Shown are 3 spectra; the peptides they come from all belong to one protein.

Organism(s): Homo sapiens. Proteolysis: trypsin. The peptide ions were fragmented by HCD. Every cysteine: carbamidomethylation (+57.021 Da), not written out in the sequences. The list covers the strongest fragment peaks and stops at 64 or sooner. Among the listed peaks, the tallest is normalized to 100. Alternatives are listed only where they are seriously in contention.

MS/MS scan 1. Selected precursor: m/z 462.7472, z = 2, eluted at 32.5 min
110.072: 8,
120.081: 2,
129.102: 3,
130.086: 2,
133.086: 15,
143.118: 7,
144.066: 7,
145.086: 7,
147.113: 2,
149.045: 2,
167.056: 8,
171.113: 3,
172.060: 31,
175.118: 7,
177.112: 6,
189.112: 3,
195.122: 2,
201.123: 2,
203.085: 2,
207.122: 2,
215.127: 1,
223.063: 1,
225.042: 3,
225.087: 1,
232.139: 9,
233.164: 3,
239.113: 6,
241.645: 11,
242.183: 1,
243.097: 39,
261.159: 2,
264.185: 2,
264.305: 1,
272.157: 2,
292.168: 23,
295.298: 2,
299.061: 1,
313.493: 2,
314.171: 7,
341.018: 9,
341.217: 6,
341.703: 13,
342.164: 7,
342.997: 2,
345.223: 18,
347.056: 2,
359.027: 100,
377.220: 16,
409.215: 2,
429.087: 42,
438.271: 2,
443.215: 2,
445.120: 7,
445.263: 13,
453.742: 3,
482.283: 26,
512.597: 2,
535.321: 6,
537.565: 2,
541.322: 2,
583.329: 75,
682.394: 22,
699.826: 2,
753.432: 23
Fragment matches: 175.118 is y1, 232.139 is y2, 345.223 is y3, 482.283 is y4, 241.645 is y4(2+), 583.329 is y5, 292.168 is y5(2+), 682.394 is y6, 341.703 is y6(2+), 753.432 is y7, 377.220 is y7(2+), 172.060 is b1, 243.097 is b2, 342.164 is b3, 443.215 is b4, 225.087 is b2-H2O, 144.066 is a1, 314.171 is a3, 453.742 is precursor-H2O(2+), 143.118 is int. AV-CO, 171.113 is int. AV, 201.123 is int. VT, 239.113 is int. TH, 409.215 is int. AVTH, 110.072 is immonium H
Peptide: (+42.01)-EAVTHIGR, almost certain

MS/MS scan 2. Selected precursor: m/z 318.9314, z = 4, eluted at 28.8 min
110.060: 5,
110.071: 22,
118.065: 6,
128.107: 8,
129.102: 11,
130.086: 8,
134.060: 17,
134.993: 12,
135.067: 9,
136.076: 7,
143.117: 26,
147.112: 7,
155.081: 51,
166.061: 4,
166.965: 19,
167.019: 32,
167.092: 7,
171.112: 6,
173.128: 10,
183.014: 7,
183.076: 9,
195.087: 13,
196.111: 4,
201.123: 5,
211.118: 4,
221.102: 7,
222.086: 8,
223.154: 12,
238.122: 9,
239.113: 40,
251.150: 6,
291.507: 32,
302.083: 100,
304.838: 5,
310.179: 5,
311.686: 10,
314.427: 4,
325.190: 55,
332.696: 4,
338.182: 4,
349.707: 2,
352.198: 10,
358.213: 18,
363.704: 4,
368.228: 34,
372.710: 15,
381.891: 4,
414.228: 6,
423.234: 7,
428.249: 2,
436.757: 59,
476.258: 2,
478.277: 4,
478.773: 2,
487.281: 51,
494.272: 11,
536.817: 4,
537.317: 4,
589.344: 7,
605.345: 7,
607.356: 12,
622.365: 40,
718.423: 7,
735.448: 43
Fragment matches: 147.112 is y1, 310.179 is y2, 622.365 is y5, 311.686 is y5(2+), 735.448 is y6, 368.228 is y6(2+), 436.757 is y7(2+), 291.507 is y7(3+), 487.281 is y8(2+), 325.190 is y8(3+), 536.817 is y9(2+), 358.213 is y9(3+), 381.891 is y10(3+), 129.102 is y1-H2O, 130.086 is y1-NH3, 718.423 is y6-NH3, 428.249 is y7-NH3(2+), 478.277 is y8-H2O(2+), 478.773 is y8-NH3(2+), 183.076 is b2-H2O, 314.427 is precursor-H2O(4+), 143.117 is int. AV-CO, 171.112 is int. AV, 173.128 is int. VT-CO, 201.123 is int. VT, 211.118 is int. TH-CO, 221.102 is int. TH-H2O, 223.154 is int. HI-CO, 239.113 is int. TH, 251.150 is int. HI, 338.182 is int. VTH, 352.198 is int. THI, 476.258 is int. GRVY, 110.071 is immonium H, 136.076 is immonium Y, 537.317 is y9(2+) isotope
Peptide: EAVTHIGRVYK, almost certain

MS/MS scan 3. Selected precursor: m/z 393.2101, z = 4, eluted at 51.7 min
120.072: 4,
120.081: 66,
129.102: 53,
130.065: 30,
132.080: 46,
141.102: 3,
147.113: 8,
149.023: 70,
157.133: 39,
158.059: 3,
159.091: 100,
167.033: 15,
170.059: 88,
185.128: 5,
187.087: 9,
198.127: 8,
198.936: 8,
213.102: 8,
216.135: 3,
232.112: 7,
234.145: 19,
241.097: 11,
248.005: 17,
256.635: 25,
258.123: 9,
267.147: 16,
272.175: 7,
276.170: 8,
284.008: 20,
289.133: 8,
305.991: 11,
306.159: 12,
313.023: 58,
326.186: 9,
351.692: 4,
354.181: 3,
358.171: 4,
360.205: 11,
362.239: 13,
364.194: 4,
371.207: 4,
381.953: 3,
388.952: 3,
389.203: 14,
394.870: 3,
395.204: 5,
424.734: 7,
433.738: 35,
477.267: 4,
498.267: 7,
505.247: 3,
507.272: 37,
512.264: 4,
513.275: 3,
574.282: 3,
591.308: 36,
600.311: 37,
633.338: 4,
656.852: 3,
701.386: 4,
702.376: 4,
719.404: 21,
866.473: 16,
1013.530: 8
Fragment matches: 147.113 is y1, 234.145 is y2, 362.239 is y3, 477.267 is y4, 591.308 is y5, 719.404 is y6, 360.205 is y6(2+), 866.473 is y7, 433.738 is y7(2+), 1013.530 is y8, 507.272 is y8(2+), 600.311 is y9(2+), 656.852 is y10(2+), 258.123 is b2, 371.207 is b3, 129.102 is y1-H2O, 216.135 is y2-H2O, 574.282 is y5-NH3, 701.386 is y6-H2O, 702.376 is y6-NH3, 351.692 is y6-NH3(2+), 424.734 is y7-H2O(2+), 498.267 is y8-H2O(2+), 388.952 is precursor-NH3(4+), 157.133 is int. AL-CO, 185.128 is int. AL, 276.170 is int. FK, 358.171 is int. KND, 120.081 is immonium F, 159.091 is immonium W
Peptide: WALWFFKNDKSK, almost certain

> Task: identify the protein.
Eukaryotic translation initiation factor 4E (EIF4E, P06730).

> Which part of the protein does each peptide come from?
WALWFFKNDKSK (43-54), EAVTHIGR (174-181), EAVTHIGRVYK (174-184).

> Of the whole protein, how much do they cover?
23 of 217 amino acid residues (11%).